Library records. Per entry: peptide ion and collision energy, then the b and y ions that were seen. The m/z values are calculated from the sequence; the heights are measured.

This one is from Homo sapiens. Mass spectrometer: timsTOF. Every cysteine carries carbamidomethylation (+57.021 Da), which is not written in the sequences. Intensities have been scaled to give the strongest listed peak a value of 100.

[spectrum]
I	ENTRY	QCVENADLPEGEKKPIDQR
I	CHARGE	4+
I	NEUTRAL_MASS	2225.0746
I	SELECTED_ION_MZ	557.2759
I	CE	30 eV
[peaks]
289.096/60.7 = b2
303.178/94.1 = y2
314.674/78.5 = y5²⁺
388.165/75.5 = b3
418.204/53.3 = y3
442.769/63.7 = y7²⁺
507.291/60.7 = y8²⁺
517.208/37.8 = b4
531.289/49.6 = y4
535.801/74.1 = y9²⁺
600.323/100.0 = y10²⁺
628.341/34.1 = y5
631.250/73.3 = b5
648.849/99.3 = y11²⁺
702.288/51.9 = b6
756.436/34.1 = y6
762.904/52.6 = y13²⁺
817.315/61.5 = b7
884.531/6.7 = y7
1013.574/15.6 = y8

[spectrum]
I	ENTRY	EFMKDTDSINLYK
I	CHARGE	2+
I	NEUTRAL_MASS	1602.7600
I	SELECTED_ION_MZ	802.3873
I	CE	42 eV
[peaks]
277.118/100.0 = b2
310.176/61.1 = y2
408.159/35.3 = b3
423.260/37.7 = y3
537.303/31.7 = y4
650.387/50.9 = y5
651.281/64.6 = b5
737.419/37.1 = y6
867.355/50.9 = b7
953.494/34.7 = y8
954.387/28.1 = b8
1068.521/26.3 = y9
1181.514/25.1 = b10
1196.616/34.7 = y10

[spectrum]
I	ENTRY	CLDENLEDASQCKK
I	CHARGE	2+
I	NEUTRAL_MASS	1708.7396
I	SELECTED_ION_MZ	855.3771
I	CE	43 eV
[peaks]
274.122/83.2 = b2
389.149/68.7 = b3
435.238/86.8 = y3
518.192/77.1 = b4
563.297/51.8 = y4
632.234/100.0 = b5
650.329/53.0 = y5
721.366/97.6 = y6
745.319/41.0 = b6
836.393/62.6 = y7
965.436/78.3 = y8
989.388/41.0 = b8
1078.520/94.0 = y9
1192.563/22.9 = y10
1321.605/39.8 = y11
1436.632/85.5 = y12

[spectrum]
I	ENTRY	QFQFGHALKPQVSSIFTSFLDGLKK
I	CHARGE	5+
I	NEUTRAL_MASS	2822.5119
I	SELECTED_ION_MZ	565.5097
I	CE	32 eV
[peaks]
445.313/44.7 = y4
560.340/42.8 = y5
641.838/56.5 = b11²⁺
673.424/35.4 = y6
778.404/100.0 = b14²⁺
820.493/51.6 = y7
907.525/41.6 = y8

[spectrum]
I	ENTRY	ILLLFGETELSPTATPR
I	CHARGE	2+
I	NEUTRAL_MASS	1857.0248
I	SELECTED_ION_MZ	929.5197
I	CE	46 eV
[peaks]
227.175/18.6 = b2
340.259/29.3 = b3
373.219/49.0 = y3
444.257/16.7 = y4
453.344/38.7 = b4
545.304/18.8 = y5
600.412/17.3 = b5
642.357/100.0 = y6
657.433/17.3 = b6
729.389/53.4 = y7
786.476/19.1 = b7
842.473/12.6 = y8
887.524/17.0 = b8
971.516/7.3 = y9
1016.566/7.1 = b9
1072.563/16.0 = y10
1129.650/2.9 = b10
1201.606/6.8 = y11
1258.627/24.9 = y12
1405.696/45.8 = y13
1518.780/18.8 = y14
1631.864/23.3 = y15

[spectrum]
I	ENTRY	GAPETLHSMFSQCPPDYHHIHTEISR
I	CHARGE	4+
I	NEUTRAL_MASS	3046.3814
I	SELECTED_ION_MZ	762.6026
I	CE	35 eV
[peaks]
397.196/32.7 = b8²⁺
536.250/57.3 = b10²⁺
579.766/86.4 = b11²⁺
646.828/100.0 = y10²⁺
704.342/88.2 = y11²⁺
706.352/41.8 = b7
723.811/72.7 = b13²⁺
752.868/64.6 = y12²⁺
793.384/59.1 = b8
801.395/80.9 = y13²⁺
855.468/58.2 = y7
881.410/60.9 = y14²⁺
988.955/42.7 = y16²⁺
992.527/22.7 = y8
1062.489/19.1 = y17²⁺
1071.493/62.7 = b10
1158.525/52.7 = b11